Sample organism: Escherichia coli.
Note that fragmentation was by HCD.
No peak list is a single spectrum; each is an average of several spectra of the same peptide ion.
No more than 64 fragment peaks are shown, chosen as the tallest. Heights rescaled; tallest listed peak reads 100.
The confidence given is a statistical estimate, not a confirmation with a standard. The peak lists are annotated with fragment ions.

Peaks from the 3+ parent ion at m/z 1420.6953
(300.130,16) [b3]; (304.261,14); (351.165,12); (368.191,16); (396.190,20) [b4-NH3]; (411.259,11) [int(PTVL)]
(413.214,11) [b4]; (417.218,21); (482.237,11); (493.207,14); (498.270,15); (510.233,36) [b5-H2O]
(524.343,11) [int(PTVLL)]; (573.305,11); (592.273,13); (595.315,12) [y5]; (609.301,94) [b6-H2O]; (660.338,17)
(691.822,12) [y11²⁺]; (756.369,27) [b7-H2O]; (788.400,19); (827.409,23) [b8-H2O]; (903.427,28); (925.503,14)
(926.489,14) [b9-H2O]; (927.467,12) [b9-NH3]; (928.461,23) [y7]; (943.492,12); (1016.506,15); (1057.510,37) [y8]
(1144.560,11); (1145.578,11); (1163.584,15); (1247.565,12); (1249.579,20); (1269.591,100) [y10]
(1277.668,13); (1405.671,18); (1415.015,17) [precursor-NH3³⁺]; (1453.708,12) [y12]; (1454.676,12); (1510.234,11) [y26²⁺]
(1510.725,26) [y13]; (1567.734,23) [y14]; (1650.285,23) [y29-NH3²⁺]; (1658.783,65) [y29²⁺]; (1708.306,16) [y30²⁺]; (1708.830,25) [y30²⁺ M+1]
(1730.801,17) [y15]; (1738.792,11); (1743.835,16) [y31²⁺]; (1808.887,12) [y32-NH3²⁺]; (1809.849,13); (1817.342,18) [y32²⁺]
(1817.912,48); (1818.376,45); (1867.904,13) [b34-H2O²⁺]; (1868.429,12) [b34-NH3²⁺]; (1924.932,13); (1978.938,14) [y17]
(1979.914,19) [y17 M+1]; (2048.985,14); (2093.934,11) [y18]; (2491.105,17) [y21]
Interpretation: QNGLN[Deamidated]VFAVPTVLLSNTPHYDTFYGGAIPDEWFSGYLR (prob. 0.85); or QN[Deamidated]GLNVFAVPTVLLSNTPHYDTFYGGAIPDEWFSGYLR (prob. 0.10)
Theoretical neutral mass: 4259.0640 Da
Matched intensity: 63%
Protein match: Pyridoxine/pyridoxal/pyridoxamine kinase (pdxK, P40191)
Protein positions: 41-78
Taxon: Escherichia coli
Order not shown by the fragments: Q1-G3, N5-V6, P10-V12, L13-T17, P18-Y20, T22-F23, P29-D30, W32-F33, S34-R38